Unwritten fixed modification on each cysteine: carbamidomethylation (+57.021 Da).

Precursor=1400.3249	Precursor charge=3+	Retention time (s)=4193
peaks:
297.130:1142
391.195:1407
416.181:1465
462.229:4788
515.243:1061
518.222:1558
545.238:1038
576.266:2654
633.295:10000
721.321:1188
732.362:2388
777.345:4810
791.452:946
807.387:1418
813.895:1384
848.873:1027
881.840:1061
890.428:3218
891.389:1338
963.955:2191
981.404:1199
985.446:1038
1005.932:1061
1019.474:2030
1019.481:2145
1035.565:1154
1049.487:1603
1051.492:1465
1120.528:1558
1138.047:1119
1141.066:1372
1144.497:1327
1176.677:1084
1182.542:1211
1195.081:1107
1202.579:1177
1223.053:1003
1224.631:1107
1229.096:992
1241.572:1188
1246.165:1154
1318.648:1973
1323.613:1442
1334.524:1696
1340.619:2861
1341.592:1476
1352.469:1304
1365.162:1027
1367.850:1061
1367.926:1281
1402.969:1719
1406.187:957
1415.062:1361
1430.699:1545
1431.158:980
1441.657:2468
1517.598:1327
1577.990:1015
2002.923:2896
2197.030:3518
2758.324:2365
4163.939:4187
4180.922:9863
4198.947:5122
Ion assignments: {"2002.923": "y16", "1441.657": "b12", "2197.030": "b19", "2758.324": "b24", "4198.947": "precursor"}
Top hit: FFPYDEIETEAVLAIDDDIIM[Oxidation]LTSDELQFGYEVWR, probability 45%; alternatively DMSDNVLYQNRNYHLTPRTSLHTASSTMYSNTNPLR with an M+1 precursor, probability 20%

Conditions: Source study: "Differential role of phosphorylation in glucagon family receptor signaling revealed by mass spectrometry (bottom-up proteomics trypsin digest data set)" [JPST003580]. The sample is from Homo sapiens. Experimental condition: strain: FreeStyle 293-F; material: cells; treatment: biotinylated GCGR antagonist; dose: 1 µM; time: 10 min. Protease used: trypsin.